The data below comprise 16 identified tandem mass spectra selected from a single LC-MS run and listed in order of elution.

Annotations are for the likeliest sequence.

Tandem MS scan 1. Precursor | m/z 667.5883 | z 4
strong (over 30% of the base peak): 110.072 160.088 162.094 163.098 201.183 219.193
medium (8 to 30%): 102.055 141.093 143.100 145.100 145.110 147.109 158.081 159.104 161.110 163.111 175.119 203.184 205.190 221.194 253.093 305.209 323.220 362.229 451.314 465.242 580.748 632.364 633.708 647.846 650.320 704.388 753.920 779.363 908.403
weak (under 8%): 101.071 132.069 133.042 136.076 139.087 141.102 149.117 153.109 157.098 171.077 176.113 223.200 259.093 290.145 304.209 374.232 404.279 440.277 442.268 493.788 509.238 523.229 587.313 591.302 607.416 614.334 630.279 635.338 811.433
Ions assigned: y1 at 451.314, y2 at 607.416, y2^2 at 304.209, y7^2 at 591.302, y8^2 at 647.846, y9^2 at 704.388, y10^2 at 753.920, y11^2 at 811.433, b1 at 465.242, b3 at 650.320, b4 at 779.363, b5 at 908.403, b6^2 at 523.229, b7^2 at 580.748, b8^2 at 630.279, immonium Q at 101.071, immonium E at 102.055, immonium H at 110.072, immonium C(cam) at 133.042, whole tag at 305.209
Possible identities:
#1 (+304.21)-C(+57.02)GQEEHDVLLSNEEDRK(+304.21) at M+1 (confidence 99%)

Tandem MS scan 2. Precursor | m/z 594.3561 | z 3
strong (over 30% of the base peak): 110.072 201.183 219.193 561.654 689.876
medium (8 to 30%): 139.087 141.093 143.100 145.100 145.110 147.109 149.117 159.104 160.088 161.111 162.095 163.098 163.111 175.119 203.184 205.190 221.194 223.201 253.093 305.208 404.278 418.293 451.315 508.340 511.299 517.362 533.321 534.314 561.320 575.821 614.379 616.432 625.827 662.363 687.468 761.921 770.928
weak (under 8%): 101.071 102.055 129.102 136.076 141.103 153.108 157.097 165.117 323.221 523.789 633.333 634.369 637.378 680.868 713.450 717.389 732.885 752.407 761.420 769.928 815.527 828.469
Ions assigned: y1 at 451.315, y2 at 614.379, y3 at 713.450, y4 at 828.469, b1 at 404.278, b2 at 517.362, b3 at 616.432, b4 at 687.468, b5 at 815.527, b7^2 at 534.314, immonium Q at 101.071, immonium H at 110.072, immonium Y at 136.076
Possible identities:
#1 (+304.21)-VLVAQHDVYK(+304.21) at M+1 (confidence 99%)

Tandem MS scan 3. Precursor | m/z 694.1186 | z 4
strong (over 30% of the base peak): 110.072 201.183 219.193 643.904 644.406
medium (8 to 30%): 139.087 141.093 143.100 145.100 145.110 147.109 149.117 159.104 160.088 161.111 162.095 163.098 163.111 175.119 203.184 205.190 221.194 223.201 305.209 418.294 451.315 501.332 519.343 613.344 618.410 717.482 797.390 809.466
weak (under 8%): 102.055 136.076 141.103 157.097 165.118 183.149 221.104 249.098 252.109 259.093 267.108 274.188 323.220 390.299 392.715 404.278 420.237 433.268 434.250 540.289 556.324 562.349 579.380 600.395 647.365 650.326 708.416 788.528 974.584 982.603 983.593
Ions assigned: y1 at 451.315, y2 at 579.380, y3 at 708.416, y4 at 809.466, b1 at 418.294, b2 at 519.343, b3 at 618.410, b4 at 717.482, b5 at 788.528, b7 at 974.584, b8^2 at 556.324, b9^2 at 613.344, y2-NH3 at 562.349, b2-H2O at 501.332, b3-H2O at 600.395, a1 at 390.299, immonium E at 102.055, immonium H at 110.072
Possible identities:
#1 (+304.21)-ITVVAGEHNIEETEHTEQK(+304.21) at M+1 (confidence 98%)

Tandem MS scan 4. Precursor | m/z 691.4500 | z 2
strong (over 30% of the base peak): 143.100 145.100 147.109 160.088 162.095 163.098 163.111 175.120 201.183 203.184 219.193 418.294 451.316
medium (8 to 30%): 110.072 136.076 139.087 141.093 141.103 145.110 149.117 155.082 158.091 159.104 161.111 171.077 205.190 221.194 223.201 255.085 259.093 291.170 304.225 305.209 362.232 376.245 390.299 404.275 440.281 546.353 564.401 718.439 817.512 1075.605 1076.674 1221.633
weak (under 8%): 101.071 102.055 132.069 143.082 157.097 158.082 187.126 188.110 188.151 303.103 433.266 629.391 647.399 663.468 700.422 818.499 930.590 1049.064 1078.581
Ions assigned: y1 at 451.316, y2 at 564.401, y3 at 663.468, b1 at 418.294, b2 at 546.353, b3 at 647.399, b4 at 718.439, b5 at 817.512, b6 at 930.590, b3-H2O at 629.391, b4-H2O at 700.422, a1 at 390.299, immonium Q at 101.071, whole tag at 305.209
Possible identities:
#1 (+304.21)-LQTAVLK(+304.21) at M+1 (confidence 99%)

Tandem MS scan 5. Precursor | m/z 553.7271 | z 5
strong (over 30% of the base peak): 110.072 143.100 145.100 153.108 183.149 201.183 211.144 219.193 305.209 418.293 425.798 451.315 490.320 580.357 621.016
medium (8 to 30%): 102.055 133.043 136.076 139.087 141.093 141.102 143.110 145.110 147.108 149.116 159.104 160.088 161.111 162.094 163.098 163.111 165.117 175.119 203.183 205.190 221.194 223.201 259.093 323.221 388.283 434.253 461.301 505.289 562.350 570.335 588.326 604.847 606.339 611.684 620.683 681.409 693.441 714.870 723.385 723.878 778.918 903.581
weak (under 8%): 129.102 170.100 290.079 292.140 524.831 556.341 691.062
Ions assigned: y1 at 451.315, y2 at 580.357, y3 at 693.441, y5 at 903.581, b1 at 418.293, b2^2 at 425.798, b3^2 at 490.320, b4^2 at 570.335, b6^2 at 714.870, b7^3 at 621.016, b9^3 at 691.062, y2-H2O at 562.350, immonium E at 102.055, immonium C(cam) at 133.043, whole tag at 305.209
Possible identities:
#1 (+304.21)-LK(+304.21)EC(+57.02)C(+57.02)EK(+304.21)PLLEK(+304.21) at M+1 (confidence 99%)

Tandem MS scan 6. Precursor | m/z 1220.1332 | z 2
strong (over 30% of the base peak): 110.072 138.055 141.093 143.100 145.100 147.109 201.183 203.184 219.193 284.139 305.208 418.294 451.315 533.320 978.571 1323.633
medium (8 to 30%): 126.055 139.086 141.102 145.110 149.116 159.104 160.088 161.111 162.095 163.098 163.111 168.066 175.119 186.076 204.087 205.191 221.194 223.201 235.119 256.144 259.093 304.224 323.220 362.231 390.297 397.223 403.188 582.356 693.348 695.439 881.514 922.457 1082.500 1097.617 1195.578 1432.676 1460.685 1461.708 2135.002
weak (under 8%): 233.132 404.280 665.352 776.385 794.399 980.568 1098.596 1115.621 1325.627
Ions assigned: y1 at 451.315, y2 at 582.356, y3 at 695.439, y4 at 881.514, y5 at 978.571, y6 at 1115.621, b1 at 418.294, b2 at 533.320, b3 at 693.348, b4 at 794.399, b5 at 922.457, b7 at 1195.578, b8 at 1323.633, b9 at 1460.685, y6-NH3 at 1098.596, b4-H2O at 776.385, a1 at 390.297, a3 at 665.352, internal PWL at 397.223, immonium H at 110.072, whole tag at 305.208
Possible identities:
#1 (+304.21)-LDC(+57.02)TQC(+57.02)LQHPWLMK(+304.21) at M+1 (confidence 99%)

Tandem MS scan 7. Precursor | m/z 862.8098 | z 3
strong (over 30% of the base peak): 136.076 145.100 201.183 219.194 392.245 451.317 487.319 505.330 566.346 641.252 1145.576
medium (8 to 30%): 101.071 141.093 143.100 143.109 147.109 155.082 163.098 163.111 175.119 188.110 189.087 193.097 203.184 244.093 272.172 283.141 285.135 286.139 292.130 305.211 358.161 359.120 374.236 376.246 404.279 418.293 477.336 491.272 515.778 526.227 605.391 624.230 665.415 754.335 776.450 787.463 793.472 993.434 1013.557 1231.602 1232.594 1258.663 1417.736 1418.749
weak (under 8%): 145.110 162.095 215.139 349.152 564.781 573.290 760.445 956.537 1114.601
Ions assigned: y1 at 451.317, y2 at 566.346, y3 at 665.415, y4 at 793.472, y5 at 956.537, y6 at 1013.557, y7 at 1114.601, b1 at 392.245, b2 at 505.330, b5 at 787.463, b8 at 1145.576, b9 at 1258.663, y4-NH3 at 776.450, b2-H2O at 487.319, a2 at 477.336, internal PGQ at 283.141, internal GYQ at 349.152, internal EDL at 358.161, internal NED at 359.120, internal PGQNE at 526.227, internal PGQNED at 641.252, immonium Q at 101.071, immonium Y at 136.076, whole tag at 305.211
Possible identities:
#1 (+304.21)-SLPGQNEDLVLTGYQVDK(+304.21) at M+2 (confidence 99%)

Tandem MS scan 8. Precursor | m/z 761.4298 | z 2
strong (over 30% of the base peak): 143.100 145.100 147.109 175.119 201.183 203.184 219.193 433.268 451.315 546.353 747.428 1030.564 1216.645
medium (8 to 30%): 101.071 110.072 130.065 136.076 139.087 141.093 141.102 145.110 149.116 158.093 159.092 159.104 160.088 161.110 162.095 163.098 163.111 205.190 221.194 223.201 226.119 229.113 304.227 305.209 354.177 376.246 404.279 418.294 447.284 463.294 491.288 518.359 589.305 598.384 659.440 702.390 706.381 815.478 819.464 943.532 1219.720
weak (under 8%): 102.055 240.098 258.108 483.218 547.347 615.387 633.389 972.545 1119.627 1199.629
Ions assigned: y1 at 175.119, y6 at 589.305, y7 at 702.390, y8 at 815.478, y9 at 943.532, y10 at 1030.564, b1 at 491.288, b3 at 706.381, b4 at 819.464, y1-NH3 at 158.093, a1 at 463.294, immonium Q at 101.071, immonium W at 159.092
Possible identities:
#1 (+304.21)-WSQLLANSAAR at M+1 (confidence 99%)

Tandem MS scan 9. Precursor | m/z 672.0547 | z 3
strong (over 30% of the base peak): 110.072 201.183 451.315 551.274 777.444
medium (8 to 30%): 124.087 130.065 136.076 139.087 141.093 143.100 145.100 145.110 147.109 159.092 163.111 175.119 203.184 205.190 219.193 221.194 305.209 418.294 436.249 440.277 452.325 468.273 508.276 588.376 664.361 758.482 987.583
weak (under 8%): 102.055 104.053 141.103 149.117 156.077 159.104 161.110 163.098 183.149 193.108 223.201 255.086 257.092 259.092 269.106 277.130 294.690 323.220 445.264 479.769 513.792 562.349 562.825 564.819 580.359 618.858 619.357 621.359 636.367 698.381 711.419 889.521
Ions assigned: y1 at 451.315, y2 at 588.376, y2^2 at 294.690, y4 at 758.482, y5 at 889.521, y5^2 at 445.264, y6^2 at 513.792, y8^2 at 618.858, b1 at 436.249, b2 at 551.274, b3 at 664.361, b4 at 777.444, b6 at 987.583, b7^2 at 562.825, a3 at 636.367, internal HM at 269.106, immonium M at 104.053, immonium H at 110.072, whole tag at 305.209, y8^2 M+1 at 619.357
Possible identities:
#1 (+304.21)-MDLLPLHMGLHK(+304.21) at M+1 (confidence 99%)

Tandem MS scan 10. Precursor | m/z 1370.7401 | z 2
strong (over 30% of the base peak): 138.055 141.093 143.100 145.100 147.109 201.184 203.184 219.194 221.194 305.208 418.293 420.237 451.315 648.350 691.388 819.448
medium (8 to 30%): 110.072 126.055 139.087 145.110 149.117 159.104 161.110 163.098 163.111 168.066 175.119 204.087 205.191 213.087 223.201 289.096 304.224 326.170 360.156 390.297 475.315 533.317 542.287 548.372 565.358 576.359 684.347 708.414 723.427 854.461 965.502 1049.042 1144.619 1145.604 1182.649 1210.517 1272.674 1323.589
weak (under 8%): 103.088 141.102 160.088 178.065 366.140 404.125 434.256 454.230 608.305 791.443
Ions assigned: y1 at 451.315, y2 at 565.358, y4 at 723.427, y5 at 854.461, y8 at 1182.649, b1 at 418.293, b2 at 475.315, b3 at 576.359, b4 at 691.388, b5 at 819.448, b8 at 1144.619, b9 at 1272.674, y6-NH3 at 965.502, a1 at 390.297, a3 at 548.372, internal PLD at 326.170, internal DQPL at 454.230
Possible identities:
#1 (+304.21)-LGTDQPLDQATISLQMGTNK(+304.21) at M+1 (confidence 99%)

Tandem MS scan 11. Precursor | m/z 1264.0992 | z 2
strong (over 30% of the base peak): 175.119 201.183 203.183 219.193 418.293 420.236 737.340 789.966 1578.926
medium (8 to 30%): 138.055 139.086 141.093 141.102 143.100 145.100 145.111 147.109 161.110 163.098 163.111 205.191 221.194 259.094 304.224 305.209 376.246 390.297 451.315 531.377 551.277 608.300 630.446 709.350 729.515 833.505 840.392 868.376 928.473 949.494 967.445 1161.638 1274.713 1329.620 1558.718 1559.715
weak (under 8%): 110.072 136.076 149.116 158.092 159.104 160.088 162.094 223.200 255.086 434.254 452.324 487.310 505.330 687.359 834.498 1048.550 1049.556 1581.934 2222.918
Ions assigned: y1 at 175.119, y7 at 928.473, y11 at 1329.620, y13 at 1558.718, b1 at 420.236, b2 at 551.277, b3 at 608.300, b4 at 737.340, b5 at 868.376, b6 at 967.445, y1-NH3 at 158.092, y6-NH3 at 840.392, a4 at 709.350, immonium Y at 136.076, whole tag at 305.209, y13 M+1 at 1559.715
Possible identities:
#1 (+304.21)-DMGEMVTQGQTDAQYMFLR at M+2 (confidence 98%)

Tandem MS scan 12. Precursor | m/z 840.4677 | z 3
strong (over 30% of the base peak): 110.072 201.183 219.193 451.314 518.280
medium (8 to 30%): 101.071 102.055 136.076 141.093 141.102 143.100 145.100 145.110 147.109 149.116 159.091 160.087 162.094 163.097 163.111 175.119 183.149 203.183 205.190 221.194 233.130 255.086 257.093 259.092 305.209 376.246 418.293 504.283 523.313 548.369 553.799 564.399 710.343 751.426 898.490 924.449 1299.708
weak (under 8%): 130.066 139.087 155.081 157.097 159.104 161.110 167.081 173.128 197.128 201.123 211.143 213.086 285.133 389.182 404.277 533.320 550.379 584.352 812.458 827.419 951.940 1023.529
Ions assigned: y1 at 175.119, y5 at 584.352, y7 at 812.458, y11 at 1299.708, b1 at 376.246, b2 at 523.313, b4 at 751.426, b5 at 898.490, b6^2 at 518.280, b7^2 at 553.799, internal PYQ at 389.182, immonium Q at 101.071, immonium E at 102.055, immonium H at 110.072, immonium Y at 136.076, whole tag at 305.209
Possible identities:
#1 (+304.21)-AFLDFHALPYQVVEVNPVR at M+1 (confidence 99%)

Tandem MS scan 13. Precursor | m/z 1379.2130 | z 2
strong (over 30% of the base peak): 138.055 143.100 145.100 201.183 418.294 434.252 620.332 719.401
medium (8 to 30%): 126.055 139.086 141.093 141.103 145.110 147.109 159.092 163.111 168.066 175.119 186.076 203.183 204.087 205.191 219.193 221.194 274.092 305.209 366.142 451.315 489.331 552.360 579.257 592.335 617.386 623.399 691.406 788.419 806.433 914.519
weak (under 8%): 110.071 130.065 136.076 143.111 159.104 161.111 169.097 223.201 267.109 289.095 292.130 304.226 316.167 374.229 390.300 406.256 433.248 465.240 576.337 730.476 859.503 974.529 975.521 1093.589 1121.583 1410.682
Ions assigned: y1 at 451.315, y2 at 552.360, y3 at 623.399, y5 at 914.519, b1 at 434.252, b2 at 620.332, b3 at 719.401, b4 at 806.433, b6 at 974.529, b7 at 1121.583, b4-H2O at 788.419, a1 at 406.256, a2 at 592.335, a3 at 691.406, a7 at 1093.589, immonium Y at 136.076, immonium W at 159.092, whole tag at 305.209
Possible identities:
#1 (+304.21)-EWVSPAFC(+57.02)QWFVYQATK(+304.21) at M+2 (confidence 98%)

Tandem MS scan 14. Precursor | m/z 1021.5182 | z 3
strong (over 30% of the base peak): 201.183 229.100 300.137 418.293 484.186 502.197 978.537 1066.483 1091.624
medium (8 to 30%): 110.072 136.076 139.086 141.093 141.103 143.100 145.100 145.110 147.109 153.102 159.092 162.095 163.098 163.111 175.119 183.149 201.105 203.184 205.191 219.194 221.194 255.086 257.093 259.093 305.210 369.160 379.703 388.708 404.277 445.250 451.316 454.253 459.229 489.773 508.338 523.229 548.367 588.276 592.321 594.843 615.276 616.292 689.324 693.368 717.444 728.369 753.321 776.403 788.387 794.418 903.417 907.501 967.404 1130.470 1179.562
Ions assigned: y1 at 175.119, y4 at 523.229, y6 at 753.321, y8 at 967.404, y9 at 1130.470, b3 at 592.321, b4 at 693.368, b5 at 794.418, b6 at 907.501, b7 at 978.537, b8 at 1091.624, y4-CH4SO at 459.229, y5-CH4SO at 588.276, y6-CH4SO at 689.324, y7-CH4SO at 788.387, y8-CH4SO at 903.417, y9-CH4SO at 1066.483, y10-CH4SO at 1179.562, b5-H2O at 776.403, internal PMA at 300.137, internal PMASD at 502.197, internal PMASDL at 615.276, immonium Y at 136.076, whole tag at 305.210
Possible identities:
#1 (+304.21)-GTETTLALPMASDLLLYDVTENSM(+15.99)R at M+1 (confidence 90%)

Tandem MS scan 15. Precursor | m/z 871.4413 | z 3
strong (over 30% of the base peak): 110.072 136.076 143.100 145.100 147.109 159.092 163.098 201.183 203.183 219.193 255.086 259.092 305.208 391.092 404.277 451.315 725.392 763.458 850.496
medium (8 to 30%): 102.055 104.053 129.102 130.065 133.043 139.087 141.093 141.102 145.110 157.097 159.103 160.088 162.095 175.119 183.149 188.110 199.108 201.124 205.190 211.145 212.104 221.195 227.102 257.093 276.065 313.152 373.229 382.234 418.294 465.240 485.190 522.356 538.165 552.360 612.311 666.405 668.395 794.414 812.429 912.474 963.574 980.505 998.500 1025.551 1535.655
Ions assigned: y1 at 451.315, y2 at 552.360, y3 at 666.405, y4 at 763.458, y4^2 at 382.234, y5 at 850.496, y6 at 963.574, b1 at 465.240, b2 at 612.311, b3 at 725.392, b4 at 812.429, b5 at 998.500, b9 at 1535.655, y4-H2O^2 at 373.229, b4-H2O at 794.414, internal PNT at 313.152, internal C(+57.02)DD at 391.092, immonium C(cam) at 133.043, immonium W at 159.092
Possible identities:
#1 (+304.21)-C(+57.02)FLSWFC(+57.02)DDILSPNTK(+304.21) at M+1 (confidence 99%)

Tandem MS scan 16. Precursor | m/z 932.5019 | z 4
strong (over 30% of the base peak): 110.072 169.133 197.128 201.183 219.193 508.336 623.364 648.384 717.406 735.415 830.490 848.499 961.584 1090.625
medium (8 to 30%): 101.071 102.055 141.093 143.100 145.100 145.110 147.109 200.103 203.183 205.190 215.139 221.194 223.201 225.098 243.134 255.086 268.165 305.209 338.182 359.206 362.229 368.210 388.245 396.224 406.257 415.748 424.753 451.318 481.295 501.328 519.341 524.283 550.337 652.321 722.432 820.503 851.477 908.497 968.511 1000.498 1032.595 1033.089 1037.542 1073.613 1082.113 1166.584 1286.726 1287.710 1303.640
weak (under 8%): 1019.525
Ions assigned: y1 at 451.318, y2 at 508.336, y3 at 623.364, y4 at 722.432, y5 at 851.477, y6 at 908.497, y7 at 1037.542, y8 at 1166.584, y9 at 1303.640, y9^2 at 652.321, y15^2 at 1000.498, b1 at 406.257, b2 at 519.341, b3 at 648.384, b4 at 735.415, b5 at 848.499, b6 at 961.584, b7 at 1090.625, b17^2 at 1082.113, y7-H2O at 1019.525, b2-H2O at 501.328, b4-H2O at 717.406, b5-H2O at 830.490, b17-NH3^2 at 1073.613, a5 at 820.503, internal PV-CO at 169.133, internal PV at 197.128, internal AQ at 200.103, internal IE-CO at 215.139, internal SH at 225.098, internal IE at 243.134, internal PVA at 268.165, internal ISH at 338.182, internal PVAQ at 396.224, internal PVAQQ at 524.283, immonium Q at 101.071, immonium E at 102.055, immonium H at 110.072, whole tag at 305.209
Possible identities:
#1 (+304.21)-TIESILEPVAQQISHLVIM(+15.99)HEEGEVDGK(+304.21) at M+1 (confidence 95%)

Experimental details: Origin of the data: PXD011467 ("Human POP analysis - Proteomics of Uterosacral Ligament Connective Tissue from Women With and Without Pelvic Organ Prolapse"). Sample source (organism): Homo sapiens. The sample: material: uterosacral ligament connective tissue. Digest: trypsin. Instrument: Q Exactive.